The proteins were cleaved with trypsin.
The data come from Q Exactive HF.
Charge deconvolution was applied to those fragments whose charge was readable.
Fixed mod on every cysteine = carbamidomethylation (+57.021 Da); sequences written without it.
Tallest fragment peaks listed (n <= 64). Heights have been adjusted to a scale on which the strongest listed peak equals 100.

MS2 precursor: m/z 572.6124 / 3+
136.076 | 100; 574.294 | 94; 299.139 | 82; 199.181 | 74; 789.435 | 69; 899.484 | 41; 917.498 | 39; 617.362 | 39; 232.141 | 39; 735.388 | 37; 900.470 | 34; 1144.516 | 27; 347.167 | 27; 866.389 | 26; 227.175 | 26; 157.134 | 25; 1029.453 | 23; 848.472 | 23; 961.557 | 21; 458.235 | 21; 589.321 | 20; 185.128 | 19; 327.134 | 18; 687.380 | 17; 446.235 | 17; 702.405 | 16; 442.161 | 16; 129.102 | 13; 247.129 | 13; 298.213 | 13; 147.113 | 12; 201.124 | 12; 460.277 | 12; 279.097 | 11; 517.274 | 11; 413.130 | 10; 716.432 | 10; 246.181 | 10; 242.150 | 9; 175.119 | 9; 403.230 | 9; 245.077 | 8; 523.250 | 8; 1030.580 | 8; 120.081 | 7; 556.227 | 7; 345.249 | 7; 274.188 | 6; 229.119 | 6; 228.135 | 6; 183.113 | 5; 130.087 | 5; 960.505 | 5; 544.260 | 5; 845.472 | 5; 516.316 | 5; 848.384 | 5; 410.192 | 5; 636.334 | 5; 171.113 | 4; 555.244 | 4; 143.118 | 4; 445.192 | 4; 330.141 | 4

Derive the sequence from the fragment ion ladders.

Precursor m/z 572.6124 at 3+ works out to 1714.815 Da neutral mass.

y ions in order from the C-terminus, measured from water plus a proton (19.018):
y1 175.119: +156.101 = R
y2 232.141: +57.022 = G
y3 347.167: +115.026 = perhaps D
y4 446.235: +99.068 = V
y5 517.274: +71.039 = A
y6 574.294: +57.020 = G
y7 687.380: +113.086 = L/I
Last y ion to MH+: 1028.44 = a gap (residues unknown)

b ladder, starting at 1.007 for a proton, read from the N-terminus:
b? 523.250: +522.243 = a gap (residues unknown)
b? 636.334: +113.084 = L/I
b? 866.389: +230.055 = perhaps D + D
b? 1029.453: +163.064 = Y

What the steps support is [522.243 Da]L[230.055 Da]YLGAV[115.026 Da]GR; they leave the rest open. L stands for leucine or isoleucine, which have the same mass.

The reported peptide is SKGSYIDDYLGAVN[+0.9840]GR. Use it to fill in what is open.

SKGSY weighs 522.244, for the gap of 522.243.
DD weighs 230.054, for the gap of 230.055.
N[+0.9840] weighs 115.027, for the gap of 115.026.
Calculated mass 1714.816 Da; observed 1714.815 Da.

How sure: 99%
Ions assigned:
- 136.076: imm(Y)
- 175.119: y1
- 228.135: int GAV
- 232.141: y2
- 242.150: int LGA
- 330.141: y3-NH3
- 347.167: y3
- 446.235: y4
- 517.274: y5
- 523.250: b5
- 574.294: y6
- 636.334: b6
- 687.380: y7
- 848.384: b8-H2O
- 866.389: b8
- 1029.453: b9